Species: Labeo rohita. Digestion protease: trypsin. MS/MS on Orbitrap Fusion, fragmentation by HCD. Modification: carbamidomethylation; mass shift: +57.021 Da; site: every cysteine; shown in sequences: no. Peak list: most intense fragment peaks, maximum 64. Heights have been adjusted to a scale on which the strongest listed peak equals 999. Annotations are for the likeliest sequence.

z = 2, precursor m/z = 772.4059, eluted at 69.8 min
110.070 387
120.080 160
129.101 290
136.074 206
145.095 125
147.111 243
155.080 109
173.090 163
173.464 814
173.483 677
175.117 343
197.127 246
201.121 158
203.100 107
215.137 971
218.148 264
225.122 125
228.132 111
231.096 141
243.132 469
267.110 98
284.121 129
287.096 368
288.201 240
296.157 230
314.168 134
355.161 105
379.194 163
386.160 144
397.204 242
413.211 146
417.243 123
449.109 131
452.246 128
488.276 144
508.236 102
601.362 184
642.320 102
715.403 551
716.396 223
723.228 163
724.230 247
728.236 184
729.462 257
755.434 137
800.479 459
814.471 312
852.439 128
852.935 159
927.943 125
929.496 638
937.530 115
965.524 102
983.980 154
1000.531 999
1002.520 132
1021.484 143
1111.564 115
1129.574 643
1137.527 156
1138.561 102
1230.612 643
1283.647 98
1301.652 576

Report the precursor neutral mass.
By the relation M = (m/z − 1.00728) × 2, M is 1542.797 Da.

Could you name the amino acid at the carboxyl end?
Arginine, written R.

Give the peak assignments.
y(1)+ 175.12
y(2)+ 288.20
y(3)+ 417.24
y(4)+ 488.28
y(5)+ 601.36
y(6)+ 715.40
y(7)+ 814.47
y(8)+ 929.50
y(9)+ 1000.53
y(10)+ 1129.57
y(11)+ 1230.61
y(12)+ 1301.65
b(2)+ 243.13
b(3)+ 314.17
y(10)-H2O+ 1111.56
y(12)-H2O+ 1283.65
b(2)-H2O+ 225.12
b(3)-H2O+ 296.16
b(4)-H2O+ 397.20
a(2)+ 215.14
internal-AT-CO 145.10
internal-AT-H2O 155.08
internal-AT 173.09
internal-TE-CO 203.10
internal-NL 228.13
internal-TE 231.10

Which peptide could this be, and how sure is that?
EIATEADVNLAELR
Confidence: secure
Close rivals: none found

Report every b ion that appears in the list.
b2 and b3.